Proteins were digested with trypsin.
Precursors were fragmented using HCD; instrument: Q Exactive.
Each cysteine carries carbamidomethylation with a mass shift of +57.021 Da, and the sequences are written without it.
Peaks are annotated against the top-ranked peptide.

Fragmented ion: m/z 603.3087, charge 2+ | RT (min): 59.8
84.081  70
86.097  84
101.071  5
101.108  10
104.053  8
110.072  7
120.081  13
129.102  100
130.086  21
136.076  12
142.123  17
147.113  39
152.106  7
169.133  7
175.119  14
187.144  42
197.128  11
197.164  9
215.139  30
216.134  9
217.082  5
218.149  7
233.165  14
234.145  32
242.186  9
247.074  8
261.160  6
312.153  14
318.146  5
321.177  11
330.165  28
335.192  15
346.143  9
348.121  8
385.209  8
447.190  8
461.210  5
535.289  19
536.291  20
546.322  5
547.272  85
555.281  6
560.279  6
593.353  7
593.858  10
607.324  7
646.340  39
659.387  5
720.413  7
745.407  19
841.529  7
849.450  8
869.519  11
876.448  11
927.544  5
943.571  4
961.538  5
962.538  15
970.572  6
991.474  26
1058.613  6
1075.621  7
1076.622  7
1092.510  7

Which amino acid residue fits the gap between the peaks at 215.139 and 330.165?
Delta = 115.026; match: aspartate (D) (residue mass 115.027).

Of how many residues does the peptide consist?
11 residues long.

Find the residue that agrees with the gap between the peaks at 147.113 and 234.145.
The gap amounts to 87.032; the matching residue is serine (S) at residue mass 87.032.

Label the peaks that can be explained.
* 147.11 = y1
* 234.15 = y2
* 321.18 = y3
* 547.27 = y5
* 646.34 = y6
* 745.41 = y7
* 876.45 = y8
* 991.47 = y9
* 215.14 = b2
* 330.17 = b3
* 461.21 = b4
* 560.28 = b5
* 129.10 = y1-H2O
* 130.09 = y1-NH3
* 216.13 = y2-H2O
* 197.13 = b2-H2O
* 312.15 = b3-H2O
* 187.14 = a2
* 217.08 = int TD
* 247.07 = int DM
* 346.14 = int DMV
* 348.12 = int TDM
* 447.19 = int TDMV
* 84.08 = imm(K-NH3)
* 86.10 = imm(L/I)
* 101.11 = imm(K)
* 104.05 = imm(M)

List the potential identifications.
LTDMVVPESSK - 99%

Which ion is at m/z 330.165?
m/z 330.165 is labelled b3, which refers to the first 3 residues (LTD), charge 1+.